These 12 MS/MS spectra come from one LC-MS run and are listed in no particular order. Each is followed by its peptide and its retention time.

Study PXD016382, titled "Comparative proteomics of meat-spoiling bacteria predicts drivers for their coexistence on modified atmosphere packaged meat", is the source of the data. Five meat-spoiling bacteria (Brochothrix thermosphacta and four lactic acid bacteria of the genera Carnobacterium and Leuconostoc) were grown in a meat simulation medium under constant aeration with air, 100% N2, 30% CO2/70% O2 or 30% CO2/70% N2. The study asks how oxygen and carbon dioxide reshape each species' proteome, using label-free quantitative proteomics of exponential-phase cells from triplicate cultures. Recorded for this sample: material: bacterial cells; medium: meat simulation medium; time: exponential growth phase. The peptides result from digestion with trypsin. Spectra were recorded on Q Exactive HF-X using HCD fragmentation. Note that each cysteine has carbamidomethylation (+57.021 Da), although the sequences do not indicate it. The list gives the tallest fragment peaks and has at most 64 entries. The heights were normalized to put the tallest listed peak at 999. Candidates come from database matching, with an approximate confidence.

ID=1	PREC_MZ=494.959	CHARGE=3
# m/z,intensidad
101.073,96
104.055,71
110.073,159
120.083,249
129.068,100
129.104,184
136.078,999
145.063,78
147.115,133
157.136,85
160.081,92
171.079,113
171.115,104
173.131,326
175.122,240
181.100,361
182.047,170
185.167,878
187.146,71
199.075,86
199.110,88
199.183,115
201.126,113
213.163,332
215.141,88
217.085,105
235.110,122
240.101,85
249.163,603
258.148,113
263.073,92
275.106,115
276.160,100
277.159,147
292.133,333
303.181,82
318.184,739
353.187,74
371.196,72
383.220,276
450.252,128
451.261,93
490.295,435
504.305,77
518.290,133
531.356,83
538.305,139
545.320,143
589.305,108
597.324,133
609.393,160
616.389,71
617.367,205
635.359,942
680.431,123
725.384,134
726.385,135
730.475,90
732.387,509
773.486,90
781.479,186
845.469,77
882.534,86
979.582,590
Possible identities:
1. VIYQPTTAIIAHR, 99%
Fragment ions: {"y(1)": 175.122, "y(3)": 383.220, "y(5)": 609.393, "y(6)": 680.431, "y(7)": 781.479, "y(8)": 882.534, "y(9)": 979.582, "y(9)++": 490.295, "b(2)": 213.163, "y(10)-H2O++": 545.320, "a(2)": 185.167, "internal-PTTA": 371.196, "imm. Q": 101.073, "imm. H": 110.073, "imm. Y": 136.078}
Looks chimeric with: SGIDVLEEK/2 at m/z 495.27, with b(2) 145.063, y(1) 147.115, b(3) 258.148, y(2) 276.160, y(4) 518.290, y(6) 732.387, y(7) 845.469
Retention time: 42.4 min

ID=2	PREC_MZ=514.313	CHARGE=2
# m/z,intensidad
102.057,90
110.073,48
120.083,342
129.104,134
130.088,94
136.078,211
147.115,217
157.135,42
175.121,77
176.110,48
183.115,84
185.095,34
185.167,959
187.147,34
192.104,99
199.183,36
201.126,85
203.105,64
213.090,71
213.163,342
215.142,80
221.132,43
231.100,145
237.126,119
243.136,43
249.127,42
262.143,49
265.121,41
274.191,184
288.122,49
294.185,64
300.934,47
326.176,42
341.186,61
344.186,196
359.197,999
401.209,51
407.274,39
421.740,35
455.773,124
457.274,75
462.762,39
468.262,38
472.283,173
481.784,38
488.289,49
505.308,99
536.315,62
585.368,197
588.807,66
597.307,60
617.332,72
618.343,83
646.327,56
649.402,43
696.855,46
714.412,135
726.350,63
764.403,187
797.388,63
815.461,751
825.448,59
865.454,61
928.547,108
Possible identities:
1. VLTELLPDK, 99%
Fragment ions: {"y(1)": 147.115, "y(2)": 262.143, "y(3)": 359.197, "y(4)": 472.283, "y(5)": 585.368, "y(6)": 714.412, "y(7)": 815.461, "y(8)": 928.547, "b(2)": 213.163, "y(1)-H2O": 129.104, "y(1)-NH3": 130.088, "y(3)-H2O": 341.186, "y(8)-H2O++": 455.773, "a(2)": 185.167, "p-H2O++": 505.308, "internal-PD-CO": 185.095, "internal-LT-CO": 187.147, "internal-TE-CO": 203.105, "internal-PD": 213.090, "internal-LT": 215.142, "internal-TE": 231.100, "internal-EL": 243.136, "internal-LPD": 326.176, "internal-LTE": 344.186, "internal-LTEL": 457.274, "imm. E": 102.057}
Looks chimeric with: YTFEVDVR/2 at m/z 514.76, with y(1) 175.121, b(2) 265.121, y(2) 274.191, y(4) 488.289, y(5) 617.332, y(6) 764.403, y(7) 865.454
Retention time: 48.1 min

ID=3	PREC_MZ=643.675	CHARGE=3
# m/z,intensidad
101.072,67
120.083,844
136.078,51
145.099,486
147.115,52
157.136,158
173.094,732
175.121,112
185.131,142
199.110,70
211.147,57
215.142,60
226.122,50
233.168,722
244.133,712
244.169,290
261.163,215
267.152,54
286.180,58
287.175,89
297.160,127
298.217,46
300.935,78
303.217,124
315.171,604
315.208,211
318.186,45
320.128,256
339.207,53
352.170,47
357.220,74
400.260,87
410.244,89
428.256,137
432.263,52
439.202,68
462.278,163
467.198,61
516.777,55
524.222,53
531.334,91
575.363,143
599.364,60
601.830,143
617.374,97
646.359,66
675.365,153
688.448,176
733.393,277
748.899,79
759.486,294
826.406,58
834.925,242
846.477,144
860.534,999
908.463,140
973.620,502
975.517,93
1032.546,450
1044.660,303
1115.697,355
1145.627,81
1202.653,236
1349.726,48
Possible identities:
1. IFGDFFGLGEISDVEKR, 99%
Fragment ions: {"y(1)": 175.121, "y(2)": 303.217, "y(3)": 432.263, "y(4)": 531.334, "y(5)": 646.359, "y(6)": 733.393, "y(7)": 846.477, "y(8)": 975.517, "y(9)": 1032.546, "y(9)++": 516.777, "y(10)": 1145.627, "y(11)": 1202.653, "y(11)++": 601.830, "y(12)": 1349.726, "y(12)++": 675.365, "y(13)++": 748.899, "y(15)++": 834.925, "y(16)++": 908.463, "b(2)": 261.163, "b(3)": 318.186, "y(5)-NH3++": 315.171, "y(15)-NH3++": 826.406, "a(2)": 233.168, "internal-FGD": 320.128, "internal-VEK-H2O": 339.207, "internal-FFG": 352.170, "internal-VEK": 357.220, "internal-FGDF": 467.198, "imm. F": 120.083}
Retention time: 61.1 min

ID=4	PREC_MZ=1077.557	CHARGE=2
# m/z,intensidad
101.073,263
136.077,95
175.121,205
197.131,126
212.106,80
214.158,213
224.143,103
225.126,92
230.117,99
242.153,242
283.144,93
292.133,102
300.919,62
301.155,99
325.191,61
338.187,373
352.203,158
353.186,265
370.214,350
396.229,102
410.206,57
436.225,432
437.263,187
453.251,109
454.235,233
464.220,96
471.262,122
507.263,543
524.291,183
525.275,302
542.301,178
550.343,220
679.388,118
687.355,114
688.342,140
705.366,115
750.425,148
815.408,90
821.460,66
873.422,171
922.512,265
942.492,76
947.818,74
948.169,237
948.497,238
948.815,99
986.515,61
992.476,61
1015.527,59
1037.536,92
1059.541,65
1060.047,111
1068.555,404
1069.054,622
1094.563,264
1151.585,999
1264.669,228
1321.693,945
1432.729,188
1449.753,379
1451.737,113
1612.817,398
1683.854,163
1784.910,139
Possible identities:
1. QLQTAYQGLGGDTAAELVYR, 99%
Fragment ions: {"y(1)": 175.121, "y(2)": 338.187, "y(4)": 550.343, "y(5)": 679.388, "y(6)": 750.425, "y(7)": 821.460, "y(8)": 922.512, "y(9)": 1037.536, "y(10)": 1094.563, "y(11)": 1151.585, "y(12)": 1264.669, "y(13)": 1321.693, "y(14)": 1449.753, "y(15)": 1612.817, "y(16)": 1683.854, "y(17)": 1784.910, "b(2)": 242.153, "b(3)": 370.214, "b(4)": 471.262, "b(5)": 542.301, "b(6)": 705.366, "y(14)-NH3": 1432.729, "b(2)-H2O": 224.143, "b(2)-NH3": 225.126, "b(3)-H2O": 352.203, "b(3)-NH3": 353.186, "b(4)-H2O": 453.251, "b(4)-NH3": 454.235, "b(5)-H2O": 524.291, "b(5)-NH3": 525.275, "b(6)-H2O": 687.355, "b(6)-NH3": 688.342, "b(7)-H2O": 815.408, "b(8)-NH3": 873.422, "b(9)-NH3": 986.515, "a(1)": 101.073, "a(2)": 214.158, "p-H2O++": 1068.555, "p-NH3++": 1069.054, "internal-QT-H2O": 212.106, "internal-QT": 230.117, "internal-QTA-H2O": 283.144, "internal-YQ": 292.133, "internal-QTA": 301.155, "internal-QTAY": 464.220, "imm. Y": 136.077}
Retention time: 52.4 min

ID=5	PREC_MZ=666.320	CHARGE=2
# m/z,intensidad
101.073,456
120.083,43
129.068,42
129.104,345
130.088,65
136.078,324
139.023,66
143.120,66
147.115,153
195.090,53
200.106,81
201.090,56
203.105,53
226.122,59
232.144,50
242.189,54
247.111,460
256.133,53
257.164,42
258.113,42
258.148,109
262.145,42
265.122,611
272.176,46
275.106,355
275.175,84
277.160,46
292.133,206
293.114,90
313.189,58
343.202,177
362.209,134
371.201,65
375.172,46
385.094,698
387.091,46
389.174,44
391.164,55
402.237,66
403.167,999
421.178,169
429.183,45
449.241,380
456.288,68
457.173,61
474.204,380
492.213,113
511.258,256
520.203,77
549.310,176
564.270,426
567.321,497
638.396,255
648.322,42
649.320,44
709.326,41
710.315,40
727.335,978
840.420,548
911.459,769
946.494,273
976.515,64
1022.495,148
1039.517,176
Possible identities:
1. EYQALYDSSQK, 99%
Fragment ions: {"y(1)": 147.115, "y(2)": 275.175, "y(3)": 362.209, "y(4)": 449.241, "y(5)": 564.270, "y(6)": 727.335, "y(7)": 840.420, "y(8)": 911.459, "y(9)": 1039.517, "b(2)": 293.114, "b(3)": 421.178, "b(4)": 492.213, "y(1)-H2O": 129.104, "y(1)-NH3": 130.088, "y(2)-H2O": 257.164, "y(2)-NH3": 258.148, "y(6)-H2O": 709.326, "y(6)-NH3": 710.315, "y(9)-NH3": 1022.495, "y(9)-H2O++": 511.258, "b(2)-H2O": 275.106, "b(3)-H2O": 403.167, "b(4)-H2O": 474.204, "a(2)": 265.122, "internal-QA": 200.106, "internal-LY": 277.160, "internal-YQ": 292.133, "internal-QAL": 313.189, "imm. Q": 101.073, "imm. Y": 136.078}
Retention time: 34.7 min

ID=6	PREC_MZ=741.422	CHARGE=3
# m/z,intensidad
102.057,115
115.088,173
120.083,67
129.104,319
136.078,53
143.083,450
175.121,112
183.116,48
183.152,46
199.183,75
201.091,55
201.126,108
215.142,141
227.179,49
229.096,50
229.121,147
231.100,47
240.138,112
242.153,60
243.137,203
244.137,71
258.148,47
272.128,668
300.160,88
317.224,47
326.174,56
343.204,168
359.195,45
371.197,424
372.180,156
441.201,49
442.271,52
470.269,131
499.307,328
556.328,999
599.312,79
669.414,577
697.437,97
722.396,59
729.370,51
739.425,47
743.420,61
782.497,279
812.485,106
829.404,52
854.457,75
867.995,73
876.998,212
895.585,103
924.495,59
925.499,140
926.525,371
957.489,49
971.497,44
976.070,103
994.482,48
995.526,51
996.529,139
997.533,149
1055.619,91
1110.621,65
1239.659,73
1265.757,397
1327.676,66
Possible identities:
1. AAEVVETEKPICILLGPQVR, 99%
Fragment ions: {"y(1)": 175.121, "y(4)": 499.307, "y(5)": 556.328, "y(6)": 669.414, "y(7)": 782.497, "y(8)": 895.585, "y(9)": 1055.619, "y(11)": 1265.757, "y(12)++": 697.437, "y(14)++": 812.485, "y(15)++": 876.998, "y(17)++": 976.070, "b(2)": 143.083, "b(3)": 272.128, "b(4)": 371.197, "b(5)": 470.269, "b(6)": 599.312, "b(8)": 829.404, "b(12)": 1327.676, "y(15)-H2O++": 867.995, "a(2)": 115.088, "a(4)": 343.204, "a(5)": 442.271, "internal-IL-CO": 199.183, "internal-AE": 201.091, "internal-EV-CO": 201.126, "internal-IL": 227.179, "internal-EV": 229.121, "internal-ET": 231.100, "internal-EK-H2O": 240.138, "internal-EK": 258.148, "internal-AEV": 300.160, "internal-TEK": 359.195, "imm. E": 102.057}
Retention time: 54.4 min

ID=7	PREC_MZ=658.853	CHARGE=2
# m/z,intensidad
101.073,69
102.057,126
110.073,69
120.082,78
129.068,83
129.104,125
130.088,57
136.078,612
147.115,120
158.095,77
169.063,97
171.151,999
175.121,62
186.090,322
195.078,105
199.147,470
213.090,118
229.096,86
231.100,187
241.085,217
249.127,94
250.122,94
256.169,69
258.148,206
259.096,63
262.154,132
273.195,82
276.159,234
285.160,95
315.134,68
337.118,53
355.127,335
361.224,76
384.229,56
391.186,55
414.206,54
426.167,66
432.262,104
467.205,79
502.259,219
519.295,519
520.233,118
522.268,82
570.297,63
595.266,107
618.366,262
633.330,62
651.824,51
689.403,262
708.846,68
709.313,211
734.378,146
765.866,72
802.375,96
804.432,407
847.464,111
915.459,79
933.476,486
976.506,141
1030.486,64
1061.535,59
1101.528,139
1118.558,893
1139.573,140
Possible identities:
1. VVGQEDAVSAVSR, 99%
Fragment ions: {"y(1)": 175.121, "y(2)": 262.154, "y(3)": 361.224, "y(4)": 432.262, "y(5)": 519.295, "y(6)": 618.366, "y(7)": 689.403, "y(8)": 804.432, "y(9)": 933.476, "y(10)": 1061.535, "y(11)": 1118.558, "b(2)": 199.147, "b(3)": 256.169, "b(4)": 384.229, "y(1)-NH3": 158.095, "y(9)-H2O": 915.459, "y(10)-H2O++": 522.268, "y(11)-NH3": 1101.528, "a(2)": 171.151, "internal-GQ": 186.090, "internal-AVS": 258.148, "internal-VGQ": 285.160, "internal-GQE": 315.134, "internal-VGQE": 414.206, "imm. Q": 101.073, "imm. E": 102.057}
Retention time: 34.5 min

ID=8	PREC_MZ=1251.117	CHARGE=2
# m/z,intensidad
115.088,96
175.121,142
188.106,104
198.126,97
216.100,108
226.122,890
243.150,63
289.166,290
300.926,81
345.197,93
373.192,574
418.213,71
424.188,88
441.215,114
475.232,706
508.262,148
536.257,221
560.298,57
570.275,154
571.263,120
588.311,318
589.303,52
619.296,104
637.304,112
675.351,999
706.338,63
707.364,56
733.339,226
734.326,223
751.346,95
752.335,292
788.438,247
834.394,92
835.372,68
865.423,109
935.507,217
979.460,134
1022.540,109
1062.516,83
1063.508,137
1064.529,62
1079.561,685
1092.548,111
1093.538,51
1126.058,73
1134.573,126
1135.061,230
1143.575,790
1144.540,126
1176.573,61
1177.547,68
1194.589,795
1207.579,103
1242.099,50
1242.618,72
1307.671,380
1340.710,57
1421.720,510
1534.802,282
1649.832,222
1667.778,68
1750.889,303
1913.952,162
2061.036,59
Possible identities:
1. NTPQFYTDLNIDGSFISLGENR, 99%
Fragment ions: {"y(1)": 175.121, "y(2)": 289.166, "y(3)": 418.213, "y(4)": 475.232, "y(6)": 675.351, "y(7)": 788.438, "y(8)": 935.507, "y(9)": 1022.540, "y(10)": 1079.561, "y(11)": 1194.589, "y(12)": 1307.671, "y(13)": 1421.720, "y(14)": 1534.802, "y(15)": 1649.832, "y(16)": 1750.889, "y(17)": 1913.952, "y(18)": 2061.036, "y(20)++": 1143.575, "b(2)": 216.100, "b(4)": 441.215, "b(6)": 751.346, "y(11)-H2O": 1176.573, "y(20)-H2O++": 1134.573, "y(20)-NH3++": 1135.061, "b(4)-NH3": 424.188, "b(5)-H2O": 570.275, "b(5)-NH3": 571.263, "b(6)-H2O": 733.339, "b(6)-NH3": 734.326, "b(7)-H2O": 834.394, "b(7)-NH3": 835.372, "a(2)": 188.106, "internal-PQ-CO": 198.126, "internal-PQ": 226.122, "internal-PQF": 373.192, "internal-PQFY": 536.257, "internal-PQFYT": 637.304, "internal-PQFYTD": 752.335}
Retention time: 60.7 min

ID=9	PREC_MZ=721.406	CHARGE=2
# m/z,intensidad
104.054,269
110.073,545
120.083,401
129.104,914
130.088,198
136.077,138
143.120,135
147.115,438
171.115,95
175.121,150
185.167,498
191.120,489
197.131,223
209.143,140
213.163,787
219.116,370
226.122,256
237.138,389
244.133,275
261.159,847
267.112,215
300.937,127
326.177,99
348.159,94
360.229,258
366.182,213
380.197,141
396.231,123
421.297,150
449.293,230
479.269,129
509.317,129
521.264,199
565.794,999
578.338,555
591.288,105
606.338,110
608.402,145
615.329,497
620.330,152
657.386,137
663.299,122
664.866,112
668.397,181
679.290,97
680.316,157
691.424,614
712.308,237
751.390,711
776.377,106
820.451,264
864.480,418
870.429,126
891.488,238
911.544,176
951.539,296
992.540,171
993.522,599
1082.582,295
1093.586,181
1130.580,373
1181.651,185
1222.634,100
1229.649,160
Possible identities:
1. IVVHELPYMVNK, 99%
Fragment ions: {"y(1)": 147.115, "y(2)": 261.159, "y(3)": 360.229, "y(6)": 751.390, "y(7)": 864.480, "y(8)": 993.522, "y(9)": 1130.580, "y(9)++": 565.794, "y(10)": 1229.649, "y(10)++": 615.329, "y(11)++": 664.866, "b(2)": 213.163, "b(4)": 449.293, "b(5)": 578.338, "b(6)": 691.424, "b(8)": 951.539, "b(9)": 1082.582, "b(10)": 1181.651, "y(1)-H2O": 129.104, "y(1)-NH3": 130.088, "y(2)-NH3": 244.133, "a(2)": 185.167, "a(4)": 421.297, "internal-VH-CO": 209.143, "internal-VH": 237.138, "internal-HE": 267.112, "internal-VHE": 366.182, "internal-HEL": 380.197, "internal-VHEL": 479.269, "imm. M": 104.054, "imm. H": 110.073, "imm. Y": 136.077}
Retention time: 44.3 min

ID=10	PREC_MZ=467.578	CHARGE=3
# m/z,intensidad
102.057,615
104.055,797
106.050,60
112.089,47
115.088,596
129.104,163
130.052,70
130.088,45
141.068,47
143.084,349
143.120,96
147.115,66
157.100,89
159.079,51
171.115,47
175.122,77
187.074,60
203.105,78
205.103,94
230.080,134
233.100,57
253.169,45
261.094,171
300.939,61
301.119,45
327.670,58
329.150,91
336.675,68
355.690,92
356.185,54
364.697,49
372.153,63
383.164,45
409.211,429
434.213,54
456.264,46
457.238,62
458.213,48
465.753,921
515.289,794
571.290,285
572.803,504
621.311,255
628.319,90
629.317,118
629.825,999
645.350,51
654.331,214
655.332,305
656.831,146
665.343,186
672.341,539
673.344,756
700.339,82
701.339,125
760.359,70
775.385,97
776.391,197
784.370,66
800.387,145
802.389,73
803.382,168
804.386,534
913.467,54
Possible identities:
1. AANDVIGNNSNRR, 99%
Fragment ions: {"y(1)": 175.122, "y(7)++": 409.211, "y(8)++": 465.753, "y(9)++": 515.289, "y(10)++": 572.803, "y(11)++": 629.825, "y(12)++": 665.343, "b(2)": 143.084, "b(4)": 372.153, "y(5)-NH3": 629.317, "y(7)-NH3": 800.387, "y(8)-NH3": 913.467, "y(8)-NH3++": 457.238, "y(11)-NH3++": 621.311, "y(12)-NH3++": 656.831, "a(2)": 115.088, "internal-IG-CO": 143.120, "internal-IG": 171.115, "internal-ND": 230.080, "internal-AND": 301.119, "internal-NDV": 329.150, "imm. R-NH3": 112.089}
Retention time: 24.7 min

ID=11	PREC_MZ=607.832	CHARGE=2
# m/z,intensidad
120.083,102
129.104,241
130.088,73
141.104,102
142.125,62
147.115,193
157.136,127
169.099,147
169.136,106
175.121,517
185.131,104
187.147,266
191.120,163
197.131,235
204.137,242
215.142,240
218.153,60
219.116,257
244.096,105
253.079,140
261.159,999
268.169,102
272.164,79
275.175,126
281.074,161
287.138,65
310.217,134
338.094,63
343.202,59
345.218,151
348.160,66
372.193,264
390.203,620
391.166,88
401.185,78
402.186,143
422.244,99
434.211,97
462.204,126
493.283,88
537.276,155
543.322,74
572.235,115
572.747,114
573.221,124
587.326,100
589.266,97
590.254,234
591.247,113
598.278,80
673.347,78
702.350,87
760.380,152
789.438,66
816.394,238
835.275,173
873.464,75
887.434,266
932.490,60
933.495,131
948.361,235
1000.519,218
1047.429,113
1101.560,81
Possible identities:
1. ITLANDGNAPTK, 99%
Fragment ions: {"y(1)": 147.115, "y(3)": 345.218, "y(6)": 587.326, "y(7)": 702.350, "y(8)": 816.394, "y(9)": 887.434, "y(10)": 1000.519, "y(11)": 1101.560, "b(2)": 215.142, "y(1)-H2O": 129.104, "y(1)-NH3": 130.088, "b(2)-H2O": 197.131, "b(3)-H2O": 310.217, "a(2)": 187.147}
Retention time: 32.2 min

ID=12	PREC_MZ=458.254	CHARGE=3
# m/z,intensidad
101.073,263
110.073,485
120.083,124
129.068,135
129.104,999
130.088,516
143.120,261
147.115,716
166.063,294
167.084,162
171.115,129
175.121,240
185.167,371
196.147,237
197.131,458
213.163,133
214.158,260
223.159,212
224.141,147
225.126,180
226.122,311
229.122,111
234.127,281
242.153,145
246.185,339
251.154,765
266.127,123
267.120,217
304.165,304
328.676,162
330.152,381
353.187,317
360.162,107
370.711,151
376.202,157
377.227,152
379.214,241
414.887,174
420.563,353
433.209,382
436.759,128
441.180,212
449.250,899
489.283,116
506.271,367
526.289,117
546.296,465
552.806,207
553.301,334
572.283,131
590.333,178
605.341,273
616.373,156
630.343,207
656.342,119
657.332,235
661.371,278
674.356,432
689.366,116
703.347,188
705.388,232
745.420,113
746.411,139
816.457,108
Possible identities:
1. LHQFNKVEMVK, 90%
Fragment ions: {"y(1)": 147.115, "y(2)": 246.185, "y(3)": 377.227, "y(4)": 506.271, "y(5)": 605.341, "y(10)++": 630.343, "y(10)+++": 420.563, "b(2)": 251.154, "b(3)": 379.214, "b(4)": 526.289, "y(1)-H2O": 129.104, "y(1)-NH3": 130.088, "y(9)-H2O++": 552.806, "y(9)-NH3++": 553.301, "b(6)-NH3++": 376.202, "a(2)": 223.159, "internal-VEM": 360.162, "imm. Q": 101.073, "imm. H": 110.073, "imm. F": 120.083}
Retention time: 32.5 min